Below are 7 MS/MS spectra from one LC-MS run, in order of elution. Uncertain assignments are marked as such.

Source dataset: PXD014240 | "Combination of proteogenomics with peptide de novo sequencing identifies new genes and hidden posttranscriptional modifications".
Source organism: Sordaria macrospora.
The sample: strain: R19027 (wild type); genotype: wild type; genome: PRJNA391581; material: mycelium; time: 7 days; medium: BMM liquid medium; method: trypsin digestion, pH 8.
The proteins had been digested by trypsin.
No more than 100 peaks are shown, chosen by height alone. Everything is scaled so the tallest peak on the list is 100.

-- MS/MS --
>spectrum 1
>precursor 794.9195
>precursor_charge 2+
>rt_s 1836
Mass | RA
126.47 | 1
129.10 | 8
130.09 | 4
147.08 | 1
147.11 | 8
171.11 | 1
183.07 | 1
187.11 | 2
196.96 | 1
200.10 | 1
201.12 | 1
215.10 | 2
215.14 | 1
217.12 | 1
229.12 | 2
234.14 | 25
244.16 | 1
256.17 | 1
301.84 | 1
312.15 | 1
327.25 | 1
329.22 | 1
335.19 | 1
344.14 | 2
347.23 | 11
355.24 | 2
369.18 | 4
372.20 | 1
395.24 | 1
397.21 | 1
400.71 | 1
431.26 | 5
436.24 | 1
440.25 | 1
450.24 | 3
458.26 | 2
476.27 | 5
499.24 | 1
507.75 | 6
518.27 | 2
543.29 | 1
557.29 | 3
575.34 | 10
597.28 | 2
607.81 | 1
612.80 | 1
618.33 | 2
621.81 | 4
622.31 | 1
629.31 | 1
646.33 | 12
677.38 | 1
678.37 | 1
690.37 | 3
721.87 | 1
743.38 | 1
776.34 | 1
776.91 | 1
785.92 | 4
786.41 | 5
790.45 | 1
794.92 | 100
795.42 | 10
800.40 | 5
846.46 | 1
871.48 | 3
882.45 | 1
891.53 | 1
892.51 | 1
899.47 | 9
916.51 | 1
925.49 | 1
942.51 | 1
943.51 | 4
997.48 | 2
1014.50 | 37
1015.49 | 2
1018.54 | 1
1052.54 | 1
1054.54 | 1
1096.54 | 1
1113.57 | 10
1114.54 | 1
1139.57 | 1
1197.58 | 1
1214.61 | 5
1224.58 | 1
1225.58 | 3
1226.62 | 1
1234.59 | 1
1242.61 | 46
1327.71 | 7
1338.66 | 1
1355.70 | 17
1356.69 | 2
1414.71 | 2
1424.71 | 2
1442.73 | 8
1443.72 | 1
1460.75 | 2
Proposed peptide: RVVM[Dioxidation]QPGVDVEISK (0.90)
Calculated monoisotopic mass: 1587.8290 Da | Precursor error: -2.9 ppm | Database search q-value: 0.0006 | Observed mass: 1587.824 Da
Marked peaks:
129.10  y1-H2O
130.09  y1-NH3
147.11  y1
187.11  internal VD-CO
201.12  internal IS
215.10  internal VD
217.12  y2-NH3
229.12  internal VE
234.14  y2
256.17  b2
327.25  a3
329.22  y3-H2O
344.14  internal DVE
347.23  y3
355.24  b3
369.18  internal PGVD
400.71  b7^2+
450.24  b8^2+
458.26  y4-H2O
476.27  y4
499.24  b9-NH3^2+
507.75  b9^2+
518.27  b4
557.29  b10^2+
575.34  y5
597.28  internal PGVDVE
612.80  b11-H2O^2+
618.33  a5
621.81  b11^2+
622.31  b11^2+ 13C
629.31  b5-NH3
646.33  b5
690.37  y6
721.87  b13^2+
743.38  b6
785.92  precursor-H2O^2+
786.41  precursor-NH3^2+
794.92  precursor^2+
795.42  precursor^2+ 13C
800.40  b7
846.46  y8
871.48  a8
882.45  b8-NH3
899.47  b8
925.49  y9-H2O
943.51  y9
997.48  b9-NH3
1014.50  b9
1054.54  y10-NH3
1096.54  b10-NH3
1113.57  b10
1214.61  a11
1225.58  b11-NH3
1234.59  y11
1242.61  b11
1327.71  a12
1338.66  b12-NH3
1355.70  b12
1356.69  b12 13C
1414.71  y13-H2O
1424.71  b13-H2O
1442.73  b13
1443.72  b13 13C

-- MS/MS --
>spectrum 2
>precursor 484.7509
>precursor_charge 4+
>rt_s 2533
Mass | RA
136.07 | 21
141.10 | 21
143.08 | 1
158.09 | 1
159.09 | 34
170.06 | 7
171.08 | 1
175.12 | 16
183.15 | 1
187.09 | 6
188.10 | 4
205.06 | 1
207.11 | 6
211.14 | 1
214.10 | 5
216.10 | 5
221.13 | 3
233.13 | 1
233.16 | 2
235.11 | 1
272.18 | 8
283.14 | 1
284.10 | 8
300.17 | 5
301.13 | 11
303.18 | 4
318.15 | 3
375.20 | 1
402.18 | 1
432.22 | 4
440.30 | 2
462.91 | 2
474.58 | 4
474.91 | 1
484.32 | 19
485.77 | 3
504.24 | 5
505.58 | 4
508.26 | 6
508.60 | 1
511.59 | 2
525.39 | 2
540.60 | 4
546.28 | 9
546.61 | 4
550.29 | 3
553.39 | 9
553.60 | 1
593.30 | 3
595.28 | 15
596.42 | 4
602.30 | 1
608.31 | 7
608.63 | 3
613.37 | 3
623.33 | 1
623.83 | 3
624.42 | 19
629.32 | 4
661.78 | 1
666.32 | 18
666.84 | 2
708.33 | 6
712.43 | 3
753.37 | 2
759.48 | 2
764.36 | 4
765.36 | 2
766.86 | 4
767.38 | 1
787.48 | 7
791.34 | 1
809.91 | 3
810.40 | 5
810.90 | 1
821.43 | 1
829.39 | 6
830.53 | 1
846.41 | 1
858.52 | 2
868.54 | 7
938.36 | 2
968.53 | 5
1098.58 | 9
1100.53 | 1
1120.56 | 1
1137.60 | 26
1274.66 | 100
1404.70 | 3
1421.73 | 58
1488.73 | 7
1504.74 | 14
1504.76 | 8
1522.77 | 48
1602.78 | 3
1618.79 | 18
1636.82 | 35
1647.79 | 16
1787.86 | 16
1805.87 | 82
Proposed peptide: LWNTFHD[Dehydrated]GDRVEPIVR (0.45); alternatively LWNTFHDGD[Dehydrated]RVEPIVR (0.40)
The peaks do not settle the modification site.
Observed mass: 1934.974 Da
Marked peaks for the first candidate:
158.09  y1-NH3
159.09  immonium W
175.12  y1
183.15  internal PI-CO
188.10  internal NT-CO
211.14  internal PI
216.10  internal NT
272.18  a2
300.17  b2
301.13  internal WN
402.18  internal WNT
474.58  y12^3+
474.91  y12^3+ 13C
508.26  y13^3+
508.60  y13^3+ 13C
546.28  y14^3+
546.61  y14^3+ 13C
608.31  y15^3+
613.37  y5
629.32  y11-NH3^2+
712.43  y6
753.37  y13-NH3^2+
809.91  y14-H2O^2+
810.40  y14-NH3^2+
810.90  y14-NH3^2+ 13C
868.54  y7
1137.60  y10
1274.66  y11
1404.70  y12-NH3
1421.73  y12
1504.76  y13-H2O
1522.77  y13
1618.79  y14-H2O
1636.82  y14
1805.87  y15-NH3

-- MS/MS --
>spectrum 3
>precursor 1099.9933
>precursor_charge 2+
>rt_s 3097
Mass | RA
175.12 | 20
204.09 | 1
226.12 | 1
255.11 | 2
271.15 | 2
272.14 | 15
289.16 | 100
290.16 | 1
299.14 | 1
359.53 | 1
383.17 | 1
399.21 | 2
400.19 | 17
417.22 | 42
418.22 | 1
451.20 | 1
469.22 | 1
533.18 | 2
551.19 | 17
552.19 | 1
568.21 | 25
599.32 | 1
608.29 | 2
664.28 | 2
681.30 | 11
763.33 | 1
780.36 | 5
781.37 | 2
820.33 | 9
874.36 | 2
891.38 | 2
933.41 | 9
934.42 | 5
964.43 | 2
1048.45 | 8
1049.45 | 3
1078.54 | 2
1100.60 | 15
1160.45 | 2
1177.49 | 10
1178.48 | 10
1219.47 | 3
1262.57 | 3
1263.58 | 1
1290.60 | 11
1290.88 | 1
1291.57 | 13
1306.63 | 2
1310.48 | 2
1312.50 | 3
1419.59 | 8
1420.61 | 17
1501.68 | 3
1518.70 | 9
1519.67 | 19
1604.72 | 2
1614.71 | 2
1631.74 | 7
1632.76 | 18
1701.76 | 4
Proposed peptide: YYGGNQHIDEIEVLC[Trioxidation]QNR (0.90)
Calculated monoisotopic mass: 2197.9698 Da | Precursor error: +1.0 ppm | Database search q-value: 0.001 | Observed mass: 2197.972 Da
Marked peaks:
175.12  y1
271.15  y2-H2O
272.14  y2-NH3
289.16  y2
290.16  y2 13C
299.14  a2
400.19  y3-NH3
417.22  y3
418.22  y3 13C
551.19  y4-NH3
552.19  y4-NH3 13C
568.21  y4
664.28  y5-NH3
681.30  y5
763.33  y6-NH3
780.36  y6
820.33  b7
933.41  b8
934.42  b8 13C
1048.45  b9
1049.45  b9 13C
1160.45  b10-NH3
1177.49  b10
1290.60  b11
1419.59  b12
1501.68  b13-NH3
1518.70  b13
1631.74  b14

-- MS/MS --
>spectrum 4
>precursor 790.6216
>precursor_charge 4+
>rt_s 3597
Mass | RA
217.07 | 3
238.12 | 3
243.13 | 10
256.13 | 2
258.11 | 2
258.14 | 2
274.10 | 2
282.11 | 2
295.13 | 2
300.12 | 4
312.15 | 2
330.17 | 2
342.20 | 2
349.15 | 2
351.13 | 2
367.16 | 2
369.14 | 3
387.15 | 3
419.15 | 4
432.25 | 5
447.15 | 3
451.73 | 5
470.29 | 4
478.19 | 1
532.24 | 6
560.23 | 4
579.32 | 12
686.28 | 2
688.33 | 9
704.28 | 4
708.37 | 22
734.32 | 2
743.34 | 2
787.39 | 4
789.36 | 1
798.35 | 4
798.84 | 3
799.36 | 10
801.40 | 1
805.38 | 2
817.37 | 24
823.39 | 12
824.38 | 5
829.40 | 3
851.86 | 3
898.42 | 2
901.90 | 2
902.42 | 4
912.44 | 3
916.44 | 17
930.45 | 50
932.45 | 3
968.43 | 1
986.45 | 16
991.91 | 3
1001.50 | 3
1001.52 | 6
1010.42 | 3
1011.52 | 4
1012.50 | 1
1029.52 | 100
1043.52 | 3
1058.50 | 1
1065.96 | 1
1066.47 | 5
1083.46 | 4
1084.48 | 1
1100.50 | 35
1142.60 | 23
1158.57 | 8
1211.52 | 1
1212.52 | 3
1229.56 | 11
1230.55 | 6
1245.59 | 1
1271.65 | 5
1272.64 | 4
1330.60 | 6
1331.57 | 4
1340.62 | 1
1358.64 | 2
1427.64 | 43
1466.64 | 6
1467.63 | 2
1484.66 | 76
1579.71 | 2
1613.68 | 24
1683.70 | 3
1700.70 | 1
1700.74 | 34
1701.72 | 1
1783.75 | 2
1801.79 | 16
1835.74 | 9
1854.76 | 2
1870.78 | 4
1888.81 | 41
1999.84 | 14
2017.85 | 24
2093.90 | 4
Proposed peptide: LSD[Dehydrated]DFKEIVIESTSEGPTENYDEFREK (0.40); alternatively LSDD[Dehydrated]FKEIVIESTSEGPTENYDEFREK (0.40); alternatively LS[Dehydrated]DDFKEIVIESTSEGPTENYDEFREK (0.10)
The peaks do not settle the modification site.
Observed mass: 3158.457 Da
Marked peaks for the first candidate:
238.12  internal GPT-H2O
243.13  internal EI
256.13  internal GPT
258.14  y2-H2O
274.10  internal SEG
312.15  internal IES-H2O
330.17  internal IES
342.20  internal EIV
432.25  y3
447.15  internal SD[Dehydrated]DF
470.29  internal KEIV
532.24  a5
560.23  b5
579.32  y4
688.33  b6
708.37  y5
734.32  y12-NH3^2+
798.35  y13-H2O^2+
798.84  y13-NH3^2+
799.36  b7-H2O
805.38  y6-H2O
817.37  b7
823.39  y6
829.40  b15-H2O^2+
912.44  b8-H2O
916.44  y23^3+
930.45  b8
986.45  y7
1001.52  a9
1012.50  b9-NH3
1029.52  b9
1065.96  y18^2+
1083.46  y8-NH3
1100.50  y8
1142.60  b10
1211.52  y9-H2O
1212.52  y9-NH3
1271.65  b11
1330.60  y10
1427.64  y11
1466.64  y12-H2O
1484.66  y12
1683.70  y14-NH3
1700.74  y14
1801.79  y15
1870.78  y16-H2O
1888.81  y16
1999.84  y17-H2O
2017.85  y17

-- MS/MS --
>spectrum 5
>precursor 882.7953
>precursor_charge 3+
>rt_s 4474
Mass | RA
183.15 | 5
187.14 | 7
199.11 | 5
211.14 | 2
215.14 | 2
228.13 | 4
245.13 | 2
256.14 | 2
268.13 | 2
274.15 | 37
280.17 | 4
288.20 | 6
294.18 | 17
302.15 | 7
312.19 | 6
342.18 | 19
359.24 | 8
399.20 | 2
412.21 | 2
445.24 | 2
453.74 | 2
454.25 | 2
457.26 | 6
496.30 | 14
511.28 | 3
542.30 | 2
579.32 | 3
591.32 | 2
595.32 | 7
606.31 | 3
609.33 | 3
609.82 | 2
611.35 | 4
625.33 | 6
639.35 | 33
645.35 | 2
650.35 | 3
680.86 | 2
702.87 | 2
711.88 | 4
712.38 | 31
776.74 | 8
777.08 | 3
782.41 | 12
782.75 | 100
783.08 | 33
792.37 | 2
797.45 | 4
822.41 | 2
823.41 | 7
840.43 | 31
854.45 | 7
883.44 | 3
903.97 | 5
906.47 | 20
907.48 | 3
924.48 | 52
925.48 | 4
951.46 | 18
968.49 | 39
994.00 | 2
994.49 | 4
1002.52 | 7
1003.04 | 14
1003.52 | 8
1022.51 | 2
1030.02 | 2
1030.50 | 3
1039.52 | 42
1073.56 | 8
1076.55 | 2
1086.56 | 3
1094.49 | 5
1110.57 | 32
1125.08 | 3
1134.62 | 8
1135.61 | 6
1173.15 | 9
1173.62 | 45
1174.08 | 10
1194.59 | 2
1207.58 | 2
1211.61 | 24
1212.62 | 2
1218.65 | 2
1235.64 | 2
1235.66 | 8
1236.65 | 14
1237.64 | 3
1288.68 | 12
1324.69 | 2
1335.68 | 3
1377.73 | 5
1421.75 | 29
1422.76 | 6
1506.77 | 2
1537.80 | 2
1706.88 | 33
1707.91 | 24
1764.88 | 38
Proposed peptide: W[Oxidation]VPPFPTVPSTPLTAAQQSEHALR (0.75); alternatively another sequence or form (0.25)
Observed mass: 2645.364 Da
Marked peaks:
187.14  internal LT-CO
199.11  internal PT
211.14  internal PL
215.14  internal LT
245.13  internal PF
274.15  a2
288.20  y2
294.18  internal VPP
302.15  b2
312.19  internal TPL
342.18  internal PPF
359.24  y3
399.20  b3
412.21  y7-NH3^2+
496.30  y4
542.30  internal PFPTV
606.31  y11^2+
625.33  y5
639.35  internal PPFPTV
702.87  y13-NH3^2+
712.38  y6
782.41  y22^3+
822.41  y7-H2O
823.41  b7-H2O
840.43  y7
951.46  y8-NH3
968.49  y8
994.00  y19-NH3^2+
1002.52  y19^2+
1022.51  y9-NH3
1039.52  y9
1110.57  y10
1194.59  y11-NH3
1211.61  y11
1212.62  y11 13C
1236.65  b23^2+
1324.69  y12
1421.75  y13
1422.76  y13 13C
1706.88  y16

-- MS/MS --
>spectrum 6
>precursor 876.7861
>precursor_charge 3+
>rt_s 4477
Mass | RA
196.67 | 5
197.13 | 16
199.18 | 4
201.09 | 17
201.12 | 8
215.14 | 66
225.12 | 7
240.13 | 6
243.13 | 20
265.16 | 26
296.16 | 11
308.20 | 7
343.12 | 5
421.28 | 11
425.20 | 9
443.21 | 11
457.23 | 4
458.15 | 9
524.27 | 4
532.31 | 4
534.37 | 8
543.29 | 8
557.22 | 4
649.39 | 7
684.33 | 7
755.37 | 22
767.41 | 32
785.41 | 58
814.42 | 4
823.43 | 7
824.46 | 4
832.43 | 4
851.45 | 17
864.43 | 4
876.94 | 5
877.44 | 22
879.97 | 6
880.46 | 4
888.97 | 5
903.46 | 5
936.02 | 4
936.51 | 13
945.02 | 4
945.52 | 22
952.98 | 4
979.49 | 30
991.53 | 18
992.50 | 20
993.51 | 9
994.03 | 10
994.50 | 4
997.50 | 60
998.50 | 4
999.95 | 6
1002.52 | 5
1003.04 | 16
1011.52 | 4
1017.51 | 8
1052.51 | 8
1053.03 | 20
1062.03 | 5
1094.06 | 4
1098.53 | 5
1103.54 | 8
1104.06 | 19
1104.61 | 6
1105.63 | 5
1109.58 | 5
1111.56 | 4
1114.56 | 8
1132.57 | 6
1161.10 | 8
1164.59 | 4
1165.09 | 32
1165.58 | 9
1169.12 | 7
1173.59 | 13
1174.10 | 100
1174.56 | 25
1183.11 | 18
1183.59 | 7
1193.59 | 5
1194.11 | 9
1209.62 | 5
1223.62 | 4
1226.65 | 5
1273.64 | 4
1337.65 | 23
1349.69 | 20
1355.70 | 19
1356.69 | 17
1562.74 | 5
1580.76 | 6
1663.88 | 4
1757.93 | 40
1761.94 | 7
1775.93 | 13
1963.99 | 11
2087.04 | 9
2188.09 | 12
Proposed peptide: EIAEVSRPN[Deamidated]TKEPPILIDSDGTVF (0.98)
Calculated monoisotopic mass: 2627.3330 Da | Precursor error: +1.3 ppm | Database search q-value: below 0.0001 | Observed mass: 2627.336 Da
Marked peaks:
201.09  internal AE
201.12  internal TV
215.14  a2
225.12  b2-H2O
243.13  b2
265.16  y2
296.16  b3-H2O
308.20  internal PPI
421.28  internal PPIL
425.20  b4-H2O
443.21  b4
524.27  b5-H2O
534.37  internal PPILI
649.39  internal PPILID
767.41  b7-H2O
785.41  b7
823.43  b15-NH3^2+
879.97  b16-NH3^2+
936.02  b17-H2O^2+
936.51  b17-NH3^2+
945.02  b17^2+
979.49  b9-H2O
991.53  y18-H2O^2+
994.03  b18-NH3^2+
997.50  b9
998.50  b9 13C
1002.52  b18^2+
1098.53  b10
1173.59  b22-H2O^2+
1174.10  b22-NH3^2+
1209.62  b11-NH3
1223.62  b23-NH3^2+
1226.65  b11
1273.64  y12
1337.65  b12-H2O
1355.70  b12
1356.69  b12 13C
1757.93  b16-H2O
1775.93  b16
2087.04  y19
2188.09  b20-H2O

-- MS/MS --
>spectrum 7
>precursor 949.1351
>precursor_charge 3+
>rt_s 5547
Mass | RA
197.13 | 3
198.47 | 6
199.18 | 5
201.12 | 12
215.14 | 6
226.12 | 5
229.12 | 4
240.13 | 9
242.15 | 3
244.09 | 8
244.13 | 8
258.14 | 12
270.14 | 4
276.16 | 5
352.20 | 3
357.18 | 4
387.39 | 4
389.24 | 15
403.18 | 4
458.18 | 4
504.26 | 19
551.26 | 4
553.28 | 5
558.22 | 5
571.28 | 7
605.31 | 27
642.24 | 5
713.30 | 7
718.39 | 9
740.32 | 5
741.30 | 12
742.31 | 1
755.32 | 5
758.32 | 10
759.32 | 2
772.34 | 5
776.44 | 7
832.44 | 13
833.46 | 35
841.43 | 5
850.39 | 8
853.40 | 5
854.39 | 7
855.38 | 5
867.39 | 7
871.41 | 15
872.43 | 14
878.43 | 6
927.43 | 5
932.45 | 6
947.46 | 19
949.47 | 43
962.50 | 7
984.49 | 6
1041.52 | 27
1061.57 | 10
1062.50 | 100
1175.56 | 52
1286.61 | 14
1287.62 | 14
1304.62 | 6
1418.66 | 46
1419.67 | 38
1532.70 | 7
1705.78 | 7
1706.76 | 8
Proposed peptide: VTDGNDGVIIGVSSIDQLDN[Deamidated]NLTDLEK (0.95)
Calculated monoisotopic mass: 2844.3876 Da | Precursor error: -1.5 ppm | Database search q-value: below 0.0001 | Observed mass: 2844.383 Da
Marked peaks:
197.13  internal LT-H2O
201.12  b2
215.14  internal LT
226.12  internal GVS-H2O
229.12  internal ID
242.15  internal QL
244.13  internal GVS
258.14  y2-H2O
276.16  y2
357.18  internal IDQ
389.24  y3
403.18  internal SSID
458.18  internal LDN[Deamidated]N
504.26  y4
605.31  y5
642.24  b7-NH3
718.39  y6
740.32  b8-H2O
741.30  b8-NH3
742.31  b8-NH3 13C
758.32  b8
759.32  b8 13C
832.44  y7
853.40  y15^2+
854.39  b9-NH3
871.41  b9
947.46  y8
984.49  b10
1041.52  b11
1062.50  y9
1175.56  y10
1286.61  y11-NH3
1418.66  y12
1705.78  y15